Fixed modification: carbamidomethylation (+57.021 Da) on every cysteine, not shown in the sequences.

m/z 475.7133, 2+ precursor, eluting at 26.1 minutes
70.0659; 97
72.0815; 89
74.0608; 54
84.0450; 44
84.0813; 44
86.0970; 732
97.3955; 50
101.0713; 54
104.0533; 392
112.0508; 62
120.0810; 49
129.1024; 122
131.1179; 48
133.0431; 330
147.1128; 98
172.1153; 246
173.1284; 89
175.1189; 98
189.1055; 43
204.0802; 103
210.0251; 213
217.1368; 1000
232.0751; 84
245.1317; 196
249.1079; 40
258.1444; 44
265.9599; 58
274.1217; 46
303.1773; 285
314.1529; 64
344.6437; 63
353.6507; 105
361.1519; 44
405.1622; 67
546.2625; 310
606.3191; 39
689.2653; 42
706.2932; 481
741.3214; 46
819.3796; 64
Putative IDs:
1. MLCAGDAGR	confident, 99%
Formula: C36H63N13O13S2
Calculated mass: 949.4110 Da
Precursor error: +1.1 ppm
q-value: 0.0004
Protein: Peptidase S1 domain-containing protein (PLOB_00016572, A0ABN8MT46)
Taxon: Porites lobata
Peak identities:
* 86.10 = imm L/I
* 104.05 = imm M
* 133.04 = imm C(cam)
* 175.12 = y1
* 204.08 = internal CA-CO
* 217.14 = a2
* 232.08 = internal CA
* 245.13 = b2
* 274.12 = internal LC
* 303.18 = y3
* 344.64 = y7-H2O^2
* 353.65 = y7^2
* 405.16 = b3
* 546.26 = y6
* 689.27 = y7-NH3
* 706.29 = y7
* 819.38 = y8

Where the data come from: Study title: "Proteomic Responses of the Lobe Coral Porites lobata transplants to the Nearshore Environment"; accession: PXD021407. Sample from Porites lobata. Sample conditions: material: coral fragment; extract: host S9 post-mitochondrial protein fraction, tryptic digest. Protease: trypsin. Tandem mass spectra were obtained on Q Exactive by means of HCD fragmentation.